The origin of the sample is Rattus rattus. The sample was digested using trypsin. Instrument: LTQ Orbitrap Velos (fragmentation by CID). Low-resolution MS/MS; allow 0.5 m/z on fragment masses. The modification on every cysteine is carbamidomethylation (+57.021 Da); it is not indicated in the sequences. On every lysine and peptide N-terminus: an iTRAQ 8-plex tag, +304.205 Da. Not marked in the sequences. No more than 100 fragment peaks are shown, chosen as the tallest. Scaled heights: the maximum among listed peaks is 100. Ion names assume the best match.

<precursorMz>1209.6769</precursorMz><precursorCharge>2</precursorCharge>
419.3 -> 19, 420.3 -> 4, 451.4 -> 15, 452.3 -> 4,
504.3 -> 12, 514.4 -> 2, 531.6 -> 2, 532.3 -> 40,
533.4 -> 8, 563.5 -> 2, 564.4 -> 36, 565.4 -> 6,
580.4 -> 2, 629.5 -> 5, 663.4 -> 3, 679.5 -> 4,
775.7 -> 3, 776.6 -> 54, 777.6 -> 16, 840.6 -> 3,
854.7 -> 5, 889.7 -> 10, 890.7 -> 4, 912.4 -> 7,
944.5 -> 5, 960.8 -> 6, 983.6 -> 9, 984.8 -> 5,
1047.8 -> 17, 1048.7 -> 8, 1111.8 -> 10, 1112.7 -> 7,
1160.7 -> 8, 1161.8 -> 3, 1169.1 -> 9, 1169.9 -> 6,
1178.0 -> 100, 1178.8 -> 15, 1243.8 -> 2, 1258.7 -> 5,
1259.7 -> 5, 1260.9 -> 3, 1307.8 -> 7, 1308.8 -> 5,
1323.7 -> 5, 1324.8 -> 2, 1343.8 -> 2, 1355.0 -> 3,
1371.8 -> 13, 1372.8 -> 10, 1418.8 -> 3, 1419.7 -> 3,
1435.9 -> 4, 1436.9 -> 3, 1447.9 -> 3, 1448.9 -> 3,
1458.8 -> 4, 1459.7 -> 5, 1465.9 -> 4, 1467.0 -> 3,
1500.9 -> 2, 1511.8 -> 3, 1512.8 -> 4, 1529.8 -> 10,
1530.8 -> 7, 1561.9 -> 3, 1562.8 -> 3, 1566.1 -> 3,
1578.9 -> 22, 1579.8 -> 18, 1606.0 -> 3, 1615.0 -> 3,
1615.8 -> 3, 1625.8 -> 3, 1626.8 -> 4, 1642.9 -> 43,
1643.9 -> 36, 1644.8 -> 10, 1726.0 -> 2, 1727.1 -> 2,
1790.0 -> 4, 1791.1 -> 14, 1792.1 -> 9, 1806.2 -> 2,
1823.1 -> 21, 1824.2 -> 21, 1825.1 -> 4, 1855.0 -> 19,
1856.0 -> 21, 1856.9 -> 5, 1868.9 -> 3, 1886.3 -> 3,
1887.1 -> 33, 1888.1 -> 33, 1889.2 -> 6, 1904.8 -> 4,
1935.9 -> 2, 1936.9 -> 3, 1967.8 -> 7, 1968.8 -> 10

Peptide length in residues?
Length: 16 residues.

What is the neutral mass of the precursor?
2417.339 Da, the result of (m/z minus 1.00728) times 2.

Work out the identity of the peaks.
451.4 [y1], 564.4 [y2], 679.5 [y3], 776.6 [y4], 889.7 [y5], 960.8 [y6], 1047.8 [y7], 1160.7 [y8], 1307.8 [y9], 1435.9 [y10], 1790.0 [y13], 1887.1 [y14], 419.3 [b1], 532.3 [b2], 629.5 [b3], 854.7 [b5], 983.6 [b6], 1111.8 [b7], 1258.7 [b8], 1371.8 [b9], 1458.8 [b10], 1529.8 [b11], 1642.9 [b12], 1855.0 [b14], 1418.8 [y10-NH3], 514.4 [b2-H2O], 1511.8 [b11-H2O], 1512.8 [b11-NH3], 1625.8 [b12-NH3], 504.3 [a2], 1343.8 [a9], 420.3 [b1+i], 452.3 [y1+i], 533.4 [b2+i], 565.4 [y2+i], 777.6 [y4+i], 890.7 [y5+i], 984.8 [b6+i], 1048.7 [y7+i], 1112.7 [b7+i], 1161.8 [y8+i], 1259.7 [b8+i], 1308.8 [y9+i], 1372.8 [b9+i], 1419.7 [y10-NH3+i], 1436.9 [y10+i], 1530.8 [b11+i], 1643.9 [b12+i], 1856.0 [b14+i], 1888.1 [y14+i]

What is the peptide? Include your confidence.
{"NLPPQEQM(ox)ISALPDIK": 0.99}

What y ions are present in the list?
y1, y2, y3, y4, y5, y6, y7, y8, y9, y10, y13 and y14.

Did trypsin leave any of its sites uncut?
It has none.

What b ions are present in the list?
b1, b2, b3, b5, b6, b7, b8, b9, b10, b11, b12 and b14.

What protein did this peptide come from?
Protein phosphatase 1G (Ppm1g, F1LNI5, Rattus norvegicus), residues 407 to 422.